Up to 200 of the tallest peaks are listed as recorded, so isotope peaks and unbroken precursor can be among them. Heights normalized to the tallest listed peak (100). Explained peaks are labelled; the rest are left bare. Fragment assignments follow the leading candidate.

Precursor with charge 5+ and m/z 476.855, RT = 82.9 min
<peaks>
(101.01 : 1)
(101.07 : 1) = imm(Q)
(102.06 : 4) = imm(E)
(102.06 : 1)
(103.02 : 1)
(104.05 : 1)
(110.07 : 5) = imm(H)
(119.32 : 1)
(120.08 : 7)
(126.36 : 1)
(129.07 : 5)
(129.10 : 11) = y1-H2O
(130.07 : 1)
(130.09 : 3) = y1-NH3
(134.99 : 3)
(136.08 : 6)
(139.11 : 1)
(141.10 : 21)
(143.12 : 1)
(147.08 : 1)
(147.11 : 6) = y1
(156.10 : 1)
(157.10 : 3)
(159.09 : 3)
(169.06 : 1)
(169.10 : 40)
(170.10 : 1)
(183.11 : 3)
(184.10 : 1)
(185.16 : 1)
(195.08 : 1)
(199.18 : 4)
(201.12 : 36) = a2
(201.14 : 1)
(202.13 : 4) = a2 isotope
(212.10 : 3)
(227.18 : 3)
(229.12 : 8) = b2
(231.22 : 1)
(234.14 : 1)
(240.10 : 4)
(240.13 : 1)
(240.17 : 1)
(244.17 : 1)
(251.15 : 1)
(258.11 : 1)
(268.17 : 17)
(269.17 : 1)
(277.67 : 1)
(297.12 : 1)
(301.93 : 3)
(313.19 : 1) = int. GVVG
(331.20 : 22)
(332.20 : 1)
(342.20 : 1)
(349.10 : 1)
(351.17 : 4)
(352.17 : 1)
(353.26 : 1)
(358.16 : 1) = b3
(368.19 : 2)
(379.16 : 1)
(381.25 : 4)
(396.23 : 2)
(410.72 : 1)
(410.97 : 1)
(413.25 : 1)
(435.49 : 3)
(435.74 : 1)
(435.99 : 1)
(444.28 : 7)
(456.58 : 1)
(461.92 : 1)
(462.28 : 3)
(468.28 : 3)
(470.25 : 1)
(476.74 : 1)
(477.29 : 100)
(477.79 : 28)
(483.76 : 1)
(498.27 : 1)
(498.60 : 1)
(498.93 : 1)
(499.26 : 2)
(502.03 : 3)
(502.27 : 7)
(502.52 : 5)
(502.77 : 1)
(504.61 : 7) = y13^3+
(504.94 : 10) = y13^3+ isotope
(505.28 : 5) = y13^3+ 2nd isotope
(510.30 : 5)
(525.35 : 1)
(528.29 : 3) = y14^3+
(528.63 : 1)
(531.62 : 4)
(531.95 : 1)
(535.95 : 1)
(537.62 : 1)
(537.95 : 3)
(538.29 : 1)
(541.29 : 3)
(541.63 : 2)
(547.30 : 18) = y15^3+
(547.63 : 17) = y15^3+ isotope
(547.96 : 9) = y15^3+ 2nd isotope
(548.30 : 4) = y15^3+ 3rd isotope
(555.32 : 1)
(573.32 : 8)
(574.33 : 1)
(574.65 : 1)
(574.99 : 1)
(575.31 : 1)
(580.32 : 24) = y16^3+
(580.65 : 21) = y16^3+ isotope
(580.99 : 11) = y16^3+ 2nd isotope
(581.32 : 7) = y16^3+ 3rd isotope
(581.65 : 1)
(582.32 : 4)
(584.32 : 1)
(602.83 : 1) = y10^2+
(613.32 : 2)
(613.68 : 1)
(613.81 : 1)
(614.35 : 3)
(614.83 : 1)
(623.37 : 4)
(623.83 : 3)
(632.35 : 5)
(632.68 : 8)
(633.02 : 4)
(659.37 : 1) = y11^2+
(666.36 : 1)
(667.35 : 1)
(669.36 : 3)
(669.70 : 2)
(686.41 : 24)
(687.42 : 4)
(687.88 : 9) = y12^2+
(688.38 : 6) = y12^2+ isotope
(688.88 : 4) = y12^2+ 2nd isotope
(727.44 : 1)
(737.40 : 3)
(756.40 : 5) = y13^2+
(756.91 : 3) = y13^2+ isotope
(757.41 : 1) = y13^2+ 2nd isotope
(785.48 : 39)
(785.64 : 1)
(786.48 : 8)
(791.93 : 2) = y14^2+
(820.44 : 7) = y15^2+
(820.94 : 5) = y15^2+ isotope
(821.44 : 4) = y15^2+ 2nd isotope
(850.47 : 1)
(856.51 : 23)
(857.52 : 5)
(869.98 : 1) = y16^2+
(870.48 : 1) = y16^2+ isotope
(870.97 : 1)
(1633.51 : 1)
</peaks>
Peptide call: DLEQGVVGAHGLLCRLSDRVDK
Confidence: strong, 90%
Mods: none
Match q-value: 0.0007
Protein's organism: Mus musculus
Measured neutral mass: 2379.239 Da
Residues whose order the peaks leave open: D1-L2, Q4-V6, L13-D21

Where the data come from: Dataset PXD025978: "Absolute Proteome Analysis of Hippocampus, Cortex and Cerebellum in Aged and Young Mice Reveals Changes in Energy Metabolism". In terms of species, the sample is from Mus musculus. Recorded for this sample: strain: C57BL/10J; extract: SDS lysate, MED FASP LysC and trypsin digest. Digestion: trypsin. MS/MS on Q Exactive HF, fragmentation by HCD.